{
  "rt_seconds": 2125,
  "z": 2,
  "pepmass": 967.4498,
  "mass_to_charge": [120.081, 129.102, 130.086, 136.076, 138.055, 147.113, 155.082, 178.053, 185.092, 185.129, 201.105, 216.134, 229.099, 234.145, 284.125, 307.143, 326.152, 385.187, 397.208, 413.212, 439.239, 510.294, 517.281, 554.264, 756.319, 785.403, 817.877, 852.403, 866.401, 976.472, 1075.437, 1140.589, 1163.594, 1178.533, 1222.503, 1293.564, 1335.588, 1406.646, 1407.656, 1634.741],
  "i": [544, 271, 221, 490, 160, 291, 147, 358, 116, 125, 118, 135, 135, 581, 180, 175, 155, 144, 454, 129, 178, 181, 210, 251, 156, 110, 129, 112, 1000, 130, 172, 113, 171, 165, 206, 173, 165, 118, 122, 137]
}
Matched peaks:
* 120.081 = F immonium
* 129.102 = y1-H2O
* 130.086 = y1-NH3
* 136.076 = Y immonium
* 147.113 = y1
* 185.092 = b2-H2O
* 201.105 = internal PM-CO
* 216.134 = y2-H2O
* 229.099 = internal PM
* 234.145 = y2
* 326.152 = internal PPM
* 397.208 = b4
* 439.239 = internal PPML
* 510.294 = y4
* 554.264 = internal PPMLD
* 817.877 = y14 2+
* 866.401 = y15 2+
* 976.472 = y8
* 1178.533 = y10
* 1293.564 = y11
* 1406.646 = y12
* 1407.656 = y12 M+1
* 1634.741 = y14
Plausible peptides:
#1 TTPPMLDSDGS(+27.99)FFLYSK (confidence 80%)

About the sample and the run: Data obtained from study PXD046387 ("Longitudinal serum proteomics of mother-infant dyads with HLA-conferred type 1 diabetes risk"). The sample under study is from Homo sapiens. Enzyme used for proteolysis: trypsin. Precursors were fragmented using HCD; instrument: Q Exactive HF.